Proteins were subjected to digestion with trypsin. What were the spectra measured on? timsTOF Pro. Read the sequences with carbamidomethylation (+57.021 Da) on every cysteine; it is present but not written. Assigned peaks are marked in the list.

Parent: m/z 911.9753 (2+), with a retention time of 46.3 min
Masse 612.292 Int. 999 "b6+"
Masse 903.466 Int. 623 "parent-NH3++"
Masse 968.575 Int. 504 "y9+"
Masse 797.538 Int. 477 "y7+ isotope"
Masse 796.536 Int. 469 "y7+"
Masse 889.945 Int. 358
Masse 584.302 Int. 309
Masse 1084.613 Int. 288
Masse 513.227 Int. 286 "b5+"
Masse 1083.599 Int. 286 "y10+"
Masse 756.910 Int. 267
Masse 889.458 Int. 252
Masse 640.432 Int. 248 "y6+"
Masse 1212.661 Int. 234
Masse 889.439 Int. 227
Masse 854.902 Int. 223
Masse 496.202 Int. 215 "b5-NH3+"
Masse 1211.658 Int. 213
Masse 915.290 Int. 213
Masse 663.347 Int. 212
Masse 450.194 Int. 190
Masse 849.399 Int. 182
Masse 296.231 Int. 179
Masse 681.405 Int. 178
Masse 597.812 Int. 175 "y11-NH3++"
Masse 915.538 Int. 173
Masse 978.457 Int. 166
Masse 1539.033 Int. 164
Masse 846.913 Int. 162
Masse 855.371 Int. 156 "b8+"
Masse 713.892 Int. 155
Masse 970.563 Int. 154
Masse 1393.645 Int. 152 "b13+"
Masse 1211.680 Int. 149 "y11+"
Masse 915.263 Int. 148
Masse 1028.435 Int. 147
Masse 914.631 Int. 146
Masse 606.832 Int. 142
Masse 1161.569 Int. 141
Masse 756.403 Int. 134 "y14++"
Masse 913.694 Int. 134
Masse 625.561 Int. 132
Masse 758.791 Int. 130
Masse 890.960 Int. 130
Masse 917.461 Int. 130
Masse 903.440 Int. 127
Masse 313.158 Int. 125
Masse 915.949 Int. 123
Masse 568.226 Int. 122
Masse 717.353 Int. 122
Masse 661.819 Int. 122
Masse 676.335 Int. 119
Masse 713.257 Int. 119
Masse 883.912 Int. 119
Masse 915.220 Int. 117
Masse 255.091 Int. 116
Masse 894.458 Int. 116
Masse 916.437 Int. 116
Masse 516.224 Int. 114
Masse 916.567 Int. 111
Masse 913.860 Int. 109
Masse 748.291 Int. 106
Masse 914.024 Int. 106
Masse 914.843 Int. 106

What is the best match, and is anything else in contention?
(-17.03)-QLSSNVQDGDRPLGILK (99%)

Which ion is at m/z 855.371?
You are looking at b8+ at m/z 855.371, which corresponds to the first 8 residues (QLSSNVQD), charge 1+.